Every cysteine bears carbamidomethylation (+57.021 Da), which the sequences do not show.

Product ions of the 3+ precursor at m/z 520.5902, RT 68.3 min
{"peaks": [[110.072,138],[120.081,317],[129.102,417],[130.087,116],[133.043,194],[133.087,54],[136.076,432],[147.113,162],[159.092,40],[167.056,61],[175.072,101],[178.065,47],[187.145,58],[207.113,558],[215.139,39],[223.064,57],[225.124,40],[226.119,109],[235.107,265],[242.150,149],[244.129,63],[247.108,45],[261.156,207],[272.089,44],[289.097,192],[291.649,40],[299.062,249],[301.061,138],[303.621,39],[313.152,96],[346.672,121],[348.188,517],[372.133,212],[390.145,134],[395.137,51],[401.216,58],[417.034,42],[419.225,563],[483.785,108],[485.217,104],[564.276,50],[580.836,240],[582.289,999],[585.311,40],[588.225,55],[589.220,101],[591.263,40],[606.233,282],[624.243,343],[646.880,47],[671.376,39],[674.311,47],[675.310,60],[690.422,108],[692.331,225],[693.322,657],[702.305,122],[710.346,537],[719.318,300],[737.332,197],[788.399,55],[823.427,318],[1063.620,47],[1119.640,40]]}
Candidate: SFCQTLLQYASNK
Chance of being right: 99%
Lower-ranked matches: none close
Chemical formula: C68H106N18O22S | Monoisotopic mass: 1558.7450 Da | Error: +2.4 ppm | Matched intensity: 77% | Backbone bonds with an ion: 10 of 12 | Species: Homo sapiens | Measured neutral mass: 1558.749 Da
Fragment matches:
| m/z | ion |
|---|---|
| 147.113 | y1 |
| 261.156 | y2 |
| 348.188 | y3 |
| 419.225 | y4 |
| 582.289 | y5 |
| 291.649 | y5^2 |
| 710.346 | y6 |
| 823.427 | y7 |
| 235.107 | b2 |
| 395.137 | b3 |
| 624.243 | b5 |
| 737.332 | b6 |
| 129.102 | y1-H2O |
| 130.087 | y1-NH3 |
| 244.129 | y2-NH3 |
| 401.216 | y4-H2O |
| 564.276 | y5-H2O |
| 692.331 | y6-H2O |
| 693.322 | y6-NH3 |
| 346.672 | y6-H2O^2 |
| 606.233 | b5-H2O |
| 719.318 | b6-H2O |
| 207.113 | a2 |
| 187.145 | internal-TL-CO |
| 215.139 | internal-TL |
| 242.150 | internal-LQ |
| 289.097 | internal-CQ |
| 372.133 | internal-CQT-H2O |
| 390.145 | internal-CQT |
| 120.081 | Imm-F |
| 133.043 | Imm-C(cam) |
| 136.076 | Imm-Y |

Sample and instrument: In terms of species, the sample is from Homo sapiens. Sample details: strain: U2OS; treatment: hydroxyurea; time: 24 h; extract: His10-SUMO-2 conjugate purification (denaturing). For digestion, trypsin was used. MS2 fragmentation method: HCD.